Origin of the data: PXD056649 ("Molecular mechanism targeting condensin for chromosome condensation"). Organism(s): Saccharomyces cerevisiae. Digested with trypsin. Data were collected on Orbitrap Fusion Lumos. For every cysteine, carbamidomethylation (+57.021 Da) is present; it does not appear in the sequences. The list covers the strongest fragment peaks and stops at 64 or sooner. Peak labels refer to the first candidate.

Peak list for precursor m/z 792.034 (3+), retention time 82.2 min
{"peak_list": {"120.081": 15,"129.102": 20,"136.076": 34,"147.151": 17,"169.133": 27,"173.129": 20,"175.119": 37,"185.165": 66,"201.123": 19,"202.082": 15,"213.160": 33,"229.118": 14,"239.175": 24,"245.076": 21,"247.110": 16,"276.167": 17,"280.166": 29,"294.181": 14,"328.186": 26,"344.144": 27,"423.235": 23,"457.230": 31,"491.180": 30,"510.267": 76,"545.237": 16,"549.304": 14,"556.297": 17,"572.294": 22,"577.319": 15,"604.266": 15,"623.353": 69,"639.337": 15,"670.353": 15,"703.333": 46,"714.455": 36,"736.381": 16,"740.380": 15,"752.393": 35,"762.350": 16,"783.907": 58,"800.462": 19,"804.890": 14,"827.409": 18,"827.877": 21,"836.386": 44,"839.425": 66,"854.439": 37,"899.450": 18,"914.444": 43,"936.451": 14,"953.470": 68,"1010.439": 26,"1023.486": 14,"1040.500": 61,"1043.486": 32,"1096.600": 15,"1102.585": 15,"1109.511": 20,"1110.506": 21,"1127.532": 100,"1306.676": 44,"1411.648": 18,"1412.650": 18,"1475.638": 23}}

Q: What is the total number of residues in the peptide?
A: The peptide has 21 residues.

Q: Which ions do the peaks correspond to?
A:
| m/z | ion |
|---|---|
| 120.081 | immonium F |
| 173.129 | int. IS-CO |
| 175.119 | y1 |
| 185.165 | a2 |
| 201.123 | int. IS |
| 202.082 | int. SN |
| 213.160 | b2 |
| 229.118 | int. ID |
| 245.076 | int. DE |
| 247.110 | int. VM[+15.9949] |
| 276.167 | y2 |
| 328.186 | b3 |
| 344.144 | int. DEV |
| 423.235 | y3 |
| 457.230 | b4 |
| 491.180 | int. DEVM[+15.9949] |
| 510.267 | y4 |
| 545.237 | int. PVSNM[+15.9949] |
| 556.297 | b5 |
| 623.353 | y5 |
| 639.337 | b6-CH4SO |
| 703.333 | b6 |
| 752.393 | y6 |
| 827.877 | y15-NH3^2 |
| 836.386 | y15^2 |
| 839.425 | y7 |
| 899.450 | b8 |
| 936.451 | y8-NH3 |
| 953.470 | y8 |
| 1040.500 | y9 |
| 1110.506 | y10-NH3 |
| 1127.532 | y10 |
| 1411.648 | y13-CH4SO |
| 1412.650 | y13-CH4SO M+1 |
| 1475.638 | y13 |

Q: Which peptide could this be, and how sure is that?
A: VIDEVM[+15.9949]PVSNM[+15.9949]SSNSEISFTR, probability 99%